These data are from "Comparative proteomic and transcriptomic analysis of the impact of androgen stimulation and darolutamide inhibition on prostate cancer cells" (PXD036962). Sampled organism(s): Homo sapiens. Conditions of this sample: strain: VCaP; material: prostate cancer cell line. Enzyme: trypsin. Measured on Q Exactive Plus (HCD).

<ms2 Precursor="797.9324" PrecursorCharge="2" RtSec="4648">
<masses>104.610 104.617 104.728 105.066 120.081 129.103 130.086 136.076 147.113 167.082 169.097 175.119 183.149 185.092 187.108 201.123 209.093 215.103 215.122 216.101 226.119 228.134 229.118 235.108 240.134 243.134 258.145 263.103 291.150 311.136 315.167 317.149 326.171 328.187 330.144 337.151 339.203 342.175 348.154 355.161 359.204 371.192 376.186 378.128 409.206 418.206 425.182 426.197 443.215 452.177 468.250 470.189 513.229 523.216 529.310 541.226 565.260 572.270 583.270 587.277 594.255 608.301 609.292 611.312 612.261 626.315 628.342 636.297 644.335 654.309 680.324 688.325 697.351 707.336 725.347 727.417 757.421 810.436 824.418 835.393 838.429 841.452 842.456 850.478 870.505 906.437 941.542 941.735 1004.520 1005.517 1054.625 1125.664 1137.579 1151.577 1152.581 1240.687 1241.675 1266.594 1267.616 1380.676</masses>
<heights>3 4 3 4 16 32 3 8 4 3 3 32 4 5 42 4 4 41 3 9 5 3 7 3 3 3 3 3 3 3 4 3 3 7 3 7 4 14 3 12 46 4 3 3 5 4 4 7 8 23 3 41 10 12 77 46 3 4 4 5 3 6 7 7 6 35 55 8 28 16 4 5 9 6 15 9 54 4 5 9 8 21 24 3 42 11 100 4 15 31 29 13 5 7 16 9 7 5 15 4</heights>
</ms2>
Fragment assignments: {"941.54": "y9+", "529.31": "y5+", "757.42": "y7+", "359.20": "y3+", "541.23": "b5+", "870.51": "y8+", "470.19": "b4+", "626.32": "a6+", "175.12": "y1+", "1054.63": "y10+", "644.34": "y6+", "452.18": "b4-H2O+", "654.31": "b6+", "725.35": "b7+", "342.18": "y3-NH3+", "1125.66": "y11+", "355.16": "b3+", "523.22": "b5-H2O+", "513.23": "a5+", "697.35": "a7+", "1240.69": "y12+", "636.30": "b6-H2O+", "838.43": "b8+", "337.15": "b3-H2O+", "229.12": "internal-LD", "707.34": "b7-H2O+", "185.09": "internal-PS", "201.12": "internal-LD-CO", "371.19": "internal-DAIA", "315.17": "internal-KDA", "810.44": "a8+", "167.08": "internal-PS-H2O"}
Proposed peptide: (pyro)-QDKDAIAILDGIPSR (prob. 90%)
Calculated monoisotopic mass: 1593.8362 Da | Precursor mass error: +8.8 ppm | Share of listed intensity explained: 56% | Backbone bonds with an ion: 10 of 14 | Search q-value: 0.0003 | Protein: Anaphase-promoting complex subunit 7 (ANAPC7, Q9UJX3) | Species: Homo sapiens